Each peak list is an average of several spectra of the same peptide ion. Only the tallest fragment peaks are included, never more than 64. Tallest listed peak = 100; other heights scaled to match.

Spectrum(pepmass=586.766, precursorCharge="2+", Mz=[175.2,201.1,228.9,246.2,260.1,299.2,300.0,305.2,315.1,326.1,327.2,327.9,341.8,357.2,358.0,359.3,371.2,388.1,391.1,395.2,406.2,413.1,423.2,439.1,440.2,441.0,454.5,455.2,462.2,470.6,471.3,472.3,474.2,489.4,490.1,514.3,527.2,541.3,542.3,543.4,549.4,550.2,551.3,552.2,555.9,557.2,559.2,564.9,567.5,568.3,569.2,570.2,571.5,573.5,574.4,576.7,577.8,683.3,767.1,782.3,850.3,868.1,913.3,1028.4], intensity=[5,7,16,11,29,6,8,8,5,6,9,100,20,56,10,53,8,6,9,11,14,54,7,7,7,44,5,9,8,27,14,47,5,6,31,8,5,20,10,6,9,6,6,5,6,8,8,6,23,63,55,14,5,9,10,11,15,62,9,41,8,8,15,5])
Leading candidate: SGDMVNYTTGK
Chance of being right: 99%
Mods: none | Formula: C48H77N13O19S | Explained intensity: 30% | Source protein: Glucose-6-phosphate isomerase (pgi1, P78917) | Protein positions: 372-382 | Organism: Schizosaccharomyces pombe | Residues whose order the peaks leave open: S1-G2, T9-K11
Fragment ions:
* 260.1 = b3
* 305.2 = y3
* 388.1 = y4-18
* 391.1 = b4
* 406.2 = y4
* 462.2 = a5
* 490.1 = b5
* 551.3 = y5-18
* 569.2 = y5
* 570.2 = y5 isotope
* 577.8 = precursor-18^2
* 683.3 = y6
* 767.1 = b7
* 782.3 = y7
* 850.3 = b8-18
* 913.3 = y8
* 1028.4 = y9

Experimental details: The sample under study is from Schizosaccharomyces pombe. The technique used to fragment the peptides was CID. Fragment tolerance: 0.5 m/z.